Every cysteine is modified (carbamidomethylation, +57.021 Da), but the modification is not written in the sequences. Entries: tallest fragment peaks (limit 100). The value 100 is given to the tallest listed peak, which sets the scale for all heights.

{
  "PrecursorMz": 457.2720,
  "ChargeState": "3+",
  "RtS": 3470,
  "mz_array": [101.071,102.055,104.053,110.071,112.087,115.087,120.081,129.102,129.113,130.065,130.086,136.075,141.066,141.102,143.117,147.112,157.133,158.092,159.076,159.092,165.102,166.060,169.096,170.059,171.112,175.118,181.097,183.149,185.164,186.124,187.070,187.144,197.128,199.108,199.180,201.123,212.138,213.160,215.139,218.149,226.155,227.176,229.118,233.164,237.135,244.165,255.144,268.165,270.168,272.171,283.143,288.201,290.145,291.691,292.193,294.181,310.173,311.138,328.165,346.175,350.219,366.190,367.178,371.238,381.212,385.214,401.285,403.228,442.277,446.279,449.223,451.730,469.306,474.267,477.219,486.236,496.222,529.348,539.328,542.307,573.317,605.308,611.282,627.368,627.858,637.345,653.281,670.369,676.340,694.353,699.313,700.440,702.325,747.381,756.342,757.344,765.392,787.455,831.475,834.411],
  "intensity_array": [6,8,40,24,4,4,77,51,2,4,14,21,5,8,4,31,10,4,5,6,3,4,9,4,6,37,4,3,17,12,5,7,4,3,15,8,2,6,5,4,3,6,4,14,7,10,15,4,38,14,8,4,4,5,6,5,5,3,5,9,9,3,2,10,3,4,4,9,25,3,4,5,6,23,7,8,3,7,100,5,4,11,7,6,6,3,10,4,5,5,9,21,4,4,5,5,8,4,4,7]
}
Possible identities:
- LLKPTFMPAVPR (99%)
Error: -0.7 ppm
Intensity explained: 51%
Cleavages seen: 7 of 11
From protein: Long-chain-fatty-acid--CoA ligase (A0A7M7LJZ4)
Protein positions: 315-326
Species: Nasonia vitripennis
Neutral mass: 1368.794 Da
Order not fixed by the main ion series: K3-F6
Peak labels: y5 539.328; imm(F) 120.081; imm(M) 104.053; y5++ 270.168; y1 175.118; y4 442.277; internal KPTF 474.267; b6 700.440; a2 199.180; y2-NH3 255.144; y2 272.171; y3++ 186.124; y3 371.238; internal PA 169.096; internal PTF 346.175; internal PA-CO 141.102; internal PTFM 477.219; b2 227.176; internal AV 171.112; internal PTF-H2O 328.165; internal AV-CO 143.117; internal VP 197.128; y1-NH3 158.092; b7 831.475; b4-NH3++ 218.149; internal PT-H2O 181.097; y6 670.369; internal PAV 268.165; imm(R-NH3) 112.087; internal KP 226.155; internal PT 199.108; imm(R) 129.113

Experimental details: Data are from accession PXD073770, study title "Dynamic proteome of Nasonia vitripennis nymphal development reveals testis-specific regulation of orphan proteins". The analysed material came from Nasonia vitripennis. Enzyme used for proteolysis: trypsin. The instrument was Q Exactive HF.